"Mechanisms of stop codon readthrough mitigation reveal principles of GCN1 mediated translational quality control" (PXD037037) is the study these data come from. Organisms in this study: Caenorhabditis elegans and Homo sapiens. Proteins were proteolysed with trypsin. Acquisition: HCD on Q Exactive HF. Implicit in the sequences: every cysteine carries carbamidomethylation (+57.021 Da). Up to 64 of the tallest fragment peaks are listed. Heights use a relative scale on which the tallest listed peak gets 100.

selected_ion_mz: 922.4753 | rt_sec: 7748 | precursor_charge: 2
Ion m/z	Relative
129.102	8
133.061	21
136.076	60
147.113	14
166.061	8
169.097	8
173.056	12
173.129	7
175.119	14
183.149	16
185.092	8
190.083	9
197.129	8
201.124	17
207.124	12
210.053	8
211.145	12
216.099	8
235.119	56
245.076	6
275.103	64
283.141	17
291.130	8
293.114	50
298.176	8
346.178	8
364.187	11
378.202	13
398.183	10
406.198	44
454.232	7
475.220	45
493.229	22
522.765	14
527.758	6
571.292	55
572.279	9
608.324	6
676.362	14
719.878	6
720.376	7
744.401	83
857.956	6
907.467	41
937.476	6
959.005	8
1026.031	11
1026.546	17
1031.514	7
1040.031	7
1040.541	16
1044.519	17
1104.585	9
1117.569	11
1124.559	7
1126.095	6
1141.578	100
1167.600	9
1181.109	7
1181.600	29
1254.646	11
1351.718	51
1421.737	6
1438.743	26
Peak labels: {"y1+ +R": 175.12, "y7+": 744.40, "y8+ +Y": 907.47, "y8++": 454.23, "y9+ +H": 1044.52, "y9++": 522.77, "y10+ +P": 1141.58, "y10++": 571.29, "y11+ +L": 1254.65, "y12+ +P": 1351.72, "y12++": 676.36, "y13+ +S": 1438.74, "y13++": 719.88, "y15++ +YL": 857.96, "b2+ +(+42.01)-SY": 293.11, "b3+ +L": 406.20, "b4+ +S": 493.23, "b8+": 937.48, "y10-NH3+": 1124.56, "b2-H2O+": 275.10, "b4-H2O+": 475.22, "b5-H2O+": 572.28, "a3+": 378.20, "internal LS-CO": 173.13, "internal PL-CO": 183.15, "internal SP": 185.09, "internal LS": 201.12, "internal PH-CO": 207.12, "internal PL": 211.15, "internal SQ": 216.10, "internal PH": 235.12, "internal LSP": 298.18, "internal YLS-H2O": 346.18, "internal YLS": 364.19, "internal PHY": 398.18, "internal PLPHY": 608.32, "Y immonium": 136.08, "y13++ iso1": 720.38}
Peptide call: (+42.01)-SYLSPLPHYPSQSLGR
Chance of being right: 99%
Alternatives: none close
Modified residues: acetylation on the N-terminus
Molecular formula: C84H126N22O25
Calculated monoisotopic mass: 1842.9264 Da
Mass error: +5.2 ppm
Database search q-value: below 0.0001
Order not shown by the fragments: P10-G15